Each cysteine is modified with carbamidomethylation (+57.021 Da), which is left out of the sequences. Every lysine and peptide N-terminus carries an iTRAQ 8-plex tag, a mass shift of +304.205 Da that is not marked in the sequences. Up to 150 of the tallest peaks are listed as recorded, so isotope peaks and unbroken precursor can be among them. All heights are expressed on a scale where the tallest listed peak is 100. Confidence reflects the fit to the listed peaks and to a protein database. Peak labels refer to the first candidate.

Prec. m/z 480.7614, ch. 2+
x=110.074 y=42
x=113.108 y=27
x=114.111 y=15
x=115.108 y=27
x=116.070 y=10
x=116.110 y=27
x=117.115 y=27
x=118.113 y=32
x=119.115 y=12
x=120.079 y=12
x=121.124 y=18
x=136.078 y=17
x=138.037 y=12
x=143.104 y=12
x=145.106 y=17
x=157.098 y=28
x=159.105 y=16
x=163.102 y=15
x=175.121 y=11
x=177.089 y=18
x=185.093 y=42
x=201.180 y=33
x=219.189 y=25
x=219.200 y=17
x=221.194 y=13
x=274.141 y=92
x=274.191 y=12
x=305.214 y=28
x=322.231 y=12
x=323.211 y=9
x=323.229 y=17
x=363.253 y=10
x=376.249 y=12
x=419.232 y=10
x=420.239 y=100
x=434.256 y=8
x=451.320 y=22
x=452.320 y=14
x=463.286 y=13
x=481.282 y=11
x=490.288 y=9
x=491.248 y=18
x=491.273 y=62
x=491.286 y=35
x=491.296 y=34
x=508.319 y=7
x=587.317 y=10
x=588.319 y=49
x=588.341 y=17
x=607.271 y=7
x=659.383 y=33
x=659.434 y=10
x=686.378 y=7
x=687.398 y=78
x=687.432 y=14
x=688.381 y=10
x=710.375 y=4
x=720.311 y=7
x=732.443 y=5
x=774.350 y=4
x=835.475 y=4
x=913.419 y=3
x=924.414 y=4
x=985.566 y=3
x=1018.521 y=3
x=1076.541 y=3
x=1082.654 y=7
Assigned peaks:
177.089 → y2
274.141 → y3
420.239 → b1
491.273 → b2
588.319 → b3
687.398 → b4
463.286 → a2
305.214 → tag ion
113.108 → reporter
114.111 → reporter
115.108 → reporter
116.110 → reporter
117.115 → reporter
118.113 → reporter
119.115 → reporter
Proposed peptide: DAPVPSA (probable)
Modifications: only the fixed ones
Monoisotopic mass: 959.5231 Da
Precursor error: -15.4 ppm
Observed mass: 959.508 Da
Stretches of unproven order: S6-A7

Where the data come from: Species: Arachis hypogaea. Recorded for this sample: run type: fraction series; material: shell; extract: high-pH reversed-phase peptide fraction; itraq channels: mixed treatment conditions. Proteolytic enzyme: trypsin. The mass spectrometer used for acquisition was TripleTOF 5600.